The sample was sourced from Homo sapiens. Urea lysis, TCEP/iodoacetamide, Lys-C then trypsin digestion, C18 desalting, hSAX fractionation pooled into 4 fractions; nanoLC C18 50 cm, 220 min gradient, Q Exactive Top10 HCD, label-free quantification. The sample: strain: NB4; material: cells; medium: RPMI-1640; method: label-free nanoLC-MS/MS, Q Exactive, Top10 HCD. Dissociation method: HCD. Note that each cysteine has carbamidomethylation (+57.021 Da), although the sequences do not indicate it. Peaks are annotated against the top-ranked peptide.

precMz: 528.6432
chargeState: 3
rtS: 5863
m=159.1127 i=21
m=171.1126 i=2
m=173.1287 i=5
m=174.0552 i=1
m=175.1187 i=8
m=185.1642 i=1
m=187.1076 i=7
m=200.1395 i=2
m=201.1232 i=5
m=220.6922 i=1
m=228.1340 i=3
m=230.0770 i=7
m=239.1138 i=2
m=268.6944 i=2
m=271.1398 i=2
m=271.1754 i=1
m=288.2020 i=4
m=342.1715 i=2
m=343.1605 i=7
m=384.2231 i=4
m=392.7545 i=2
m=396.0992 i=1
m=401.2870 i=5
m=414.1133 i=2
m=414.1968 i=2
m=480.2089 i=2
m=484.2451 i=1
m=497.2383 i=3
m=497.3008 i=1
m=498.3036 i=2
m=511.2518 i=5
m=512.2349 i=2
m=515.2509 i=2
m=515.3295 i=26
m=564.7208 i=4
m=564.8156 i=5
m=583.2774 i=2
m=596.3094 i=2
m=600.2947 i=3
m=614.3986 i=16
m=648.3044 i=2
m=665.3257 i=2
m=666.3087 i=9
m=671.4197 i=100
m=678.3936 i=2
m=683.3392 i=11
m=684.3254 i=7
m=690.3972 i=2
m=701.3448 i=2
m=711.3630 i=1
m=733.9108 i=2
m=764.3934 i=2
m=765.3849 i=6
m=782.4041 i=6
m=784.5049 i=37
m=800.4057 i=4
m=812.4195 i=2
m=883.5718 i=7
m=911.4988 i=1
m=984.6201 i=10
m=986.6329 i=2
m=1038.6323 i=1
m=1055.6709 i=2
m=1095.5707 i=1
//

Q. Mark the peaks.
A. {"y1 +R": 175.1187, "y2 +I": 288.2020, "y3 +L": 401.2870, "y4 +N": 515.3295, "y5 +V": 614.3986, "y6 +G": 671.4197, "y7 +I": 784.5049, "y7 2+": 392.7545, "y8 +V": 883.5718, "y9 +T": 984.6201, "b2 +SV": 187.1076, "b6": 600.2947, "b7 +T": 701.3448, "y2-NH3": 271.1754, "y4-NH3": 498.3036, "y10-NH3": 1038.6323, "y13-H2O 2+": 690.3972, "b5-H2O": 511.2518, "b5-NH3": 512.2349, "b6-NH3": 583.2774, "b7-H2O": 683.3392, "b7-NH3": 684.3254, "b8-H2O": 782.4041, "a2": 159.1127, "int IG": 171.1126, "int TV-CO": 173.1287, "int NL-CO": 200.1395, "int TV": 201.1232, "int NL": 228.1340, "int DN": 230.0770, "int GVN": 271.1398, "int DNL": 343.1605, "int IGVN": 384.2231, "int DNLA": 414.1968}

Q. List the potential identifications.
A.
- SVDNLATVIGVNLIR, 0.99

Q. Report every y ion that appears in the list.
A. y1, y2, y3, y4, y5, y6, y7, y8 and y9.

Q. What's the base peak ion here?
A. m/z 671.4197 is labelled y6, which refers to the last 6 residues (GVNLIR), charge 1+.

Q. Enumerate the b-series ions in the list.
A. b2, b6 and b7.